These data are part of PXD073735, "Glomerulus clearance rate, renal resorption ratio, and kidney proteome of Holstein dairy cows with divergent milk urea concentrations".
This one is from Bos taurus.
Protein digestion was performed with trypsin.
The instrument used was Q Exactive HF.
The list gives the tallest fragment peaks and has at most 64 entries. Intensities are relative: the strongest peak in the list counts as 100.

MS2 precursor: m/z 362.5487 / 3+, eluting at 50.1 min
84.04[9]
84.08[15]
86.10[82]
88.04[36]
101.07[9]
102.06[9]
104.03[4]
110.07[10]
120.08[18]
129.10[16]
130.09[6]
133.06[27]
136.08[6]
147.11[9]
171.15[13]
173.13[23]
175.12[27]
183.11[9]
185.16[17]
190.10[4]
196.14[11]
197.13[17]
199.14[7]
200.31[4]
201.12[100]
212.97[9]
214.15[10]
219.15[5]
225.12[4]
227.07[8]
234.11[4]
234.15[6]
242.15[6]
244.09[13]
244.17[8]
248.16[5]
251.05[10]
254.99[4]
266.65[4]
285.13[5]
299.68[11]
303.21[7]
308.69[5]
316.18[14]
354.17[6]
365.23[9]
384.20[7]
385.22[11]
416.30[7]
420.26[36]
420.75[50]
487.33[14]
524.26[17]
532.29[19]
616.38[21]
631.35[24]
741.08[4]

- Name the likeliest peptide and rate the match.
  * DLQIEALKR: 0.98

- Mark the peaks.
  [(84.04, "imm. E-18"), (84.08, "imm. K-17"), (86.10, "imm. L/I"), (88.04, "a1"), (101.07, "imm. Q"), (102.06, "imm. E"), (175.12, "y1"), (201.12, "a2"), (214.15, "LQ-28 internal"), (242.15, "LQ internal"), (244.17, "y4^2+"), (299.68, "y5-18^2+"), (303.21, "y2"), (308.69, "y5^2+"), (365.23, "y6^2+"), (416.30, "y3"), (420.26, "y7-18^2+"), (420.75, "y7-17^2+"), (487.33, "y4"), (616.38, "y5")]

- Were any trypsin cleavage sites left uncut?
  n = 1; after K8.